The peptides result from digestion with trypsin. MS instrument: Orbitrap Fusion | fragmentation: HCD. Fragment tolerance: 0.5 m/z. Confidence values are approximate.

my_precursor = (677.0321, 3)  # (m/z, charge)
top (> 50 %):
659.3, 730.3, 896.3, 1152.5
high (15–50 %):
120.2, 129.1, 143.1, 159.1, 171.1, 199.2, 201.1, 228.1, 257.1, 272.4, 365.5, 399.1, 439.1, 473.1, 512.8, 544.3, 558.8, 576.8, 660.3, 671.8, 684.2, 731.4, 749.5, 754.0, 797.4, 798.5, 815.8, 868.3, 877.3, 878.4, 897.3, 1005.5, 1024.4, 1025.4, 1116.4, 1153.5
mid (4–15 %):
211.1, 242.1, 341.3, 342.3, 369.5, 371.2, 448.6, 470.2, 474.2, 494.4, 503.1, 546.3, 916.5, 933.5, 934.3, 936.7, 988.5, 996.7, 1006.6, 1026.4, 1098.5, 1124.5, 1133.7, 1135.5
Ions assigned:
473.1 y_4
544.3 y_5 +A
659.3 y_6 +D
730.3 y_7 +A
877.3 y_8 +F
439.1 y_8++
1005.5 y_9 +Q
503.1 y_9++
1133.7 y_10 +Q
815.8 y_14++
399.1 b_4
684.2 b_6 +ER
797.4 b_7 +L
896.3 b_8 +V
448.6 b_8++
1024.4 b_9 +Q
512.8 b_9++
1152.5 b_10 +Q
576.8 b_10++
494.4 y_9-H2O++
474.2 y_4 M+1
660.3 y_6 M+1
731.4 y_7 M+1
798.5 b_7 M+1
897.3 b_8 M+1
1006.6 y_9 M+1
1153.5 b_10 M+1
Matches:
#1 [Gln->pyro-Glu]-QTSVERLVQQFADAGIRK - 0.99
Modified residues: cyclisation to pyroglutamate on the N-terminus
Chemical formula: C88H145N27O28
Calculated mass: 2028.0752 Da
Precursor mass error: -0.4 ppm
Matched intensity: 55%
Order not shown by the fragments: Q1-V4, E5-R6, G15-K18